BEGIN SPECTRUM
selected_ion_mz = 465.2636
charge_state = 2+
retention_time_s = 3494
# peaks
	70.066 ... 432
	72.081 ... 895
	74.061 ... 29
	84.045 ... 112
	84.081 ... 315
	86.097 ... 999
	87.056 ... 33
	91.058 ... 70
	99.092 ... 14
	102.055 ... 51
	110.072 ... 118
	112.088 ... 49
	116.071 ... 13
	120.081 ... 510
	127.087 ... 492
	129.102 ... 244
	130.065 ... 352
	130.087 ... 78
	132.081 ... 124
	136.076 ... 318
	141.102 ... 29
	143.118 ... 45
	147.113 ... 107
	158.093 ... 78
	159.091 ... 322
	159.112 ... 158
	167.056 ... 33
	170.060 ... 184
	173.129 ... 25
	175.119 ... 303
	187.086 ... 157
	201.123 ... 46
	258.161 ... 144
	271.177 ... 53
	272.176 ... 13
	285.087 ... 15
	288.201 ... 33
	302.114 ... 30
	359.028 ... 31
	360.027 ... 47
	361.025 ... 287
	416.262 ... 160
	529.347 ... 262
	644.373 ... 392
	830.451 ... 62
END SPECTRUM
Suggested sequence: VWDIGALR
Confidence in the match: secure, 99%
Lower-ranked matches: none in contention
Mods: none; Formula: C43H68N12O11; Share of listed intensity explained: 46%; Backbone bonds with an ion: 6 of 7; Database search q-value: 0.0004; Order not shown by the fragments: G5-A6
Ion assignments:
mz,ion
72.08,V immonium
86.10,L/I immonium
112.09,R-NH3 immonium
158.09,y1-NH3
159.09,W immonium
175.12,y1
258.16,a2
271.18,y2-NH3
288.20,y2
302.11,int. WD
416.26,y4
529.35,y5
644.37,y6
830.45,y7

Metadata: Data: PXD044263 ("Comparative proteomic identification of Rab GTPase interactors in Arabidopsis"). The sample derives from Arabidopsis thaliana. The study sought candidate interactors of post-Golgi Rab GTPases in Arabidopsis roots. GFP-tagged RAB-A5c, RAB-A2a and RAB-G3f were pulled down with anti-GFP beads from crosslinked microsomes, with untagged wild-type Col-0 plants as control, about three replicates per line. Interactor lists were ranked by comparing the proteomes. Sample conditions: strain: Col-0; material: roots; treatment: naphthyl acetic acid; dose: 5 µM; time: 3 days after treatment (17 days growth); medium: 0.3x Murashige and Skoog, 1% sucrose, liquid; extract: anti-GFP co-immunoprecipitation of crosslinked microsomes. Digested with trypsin. Acquisition instrument: Q Exactive.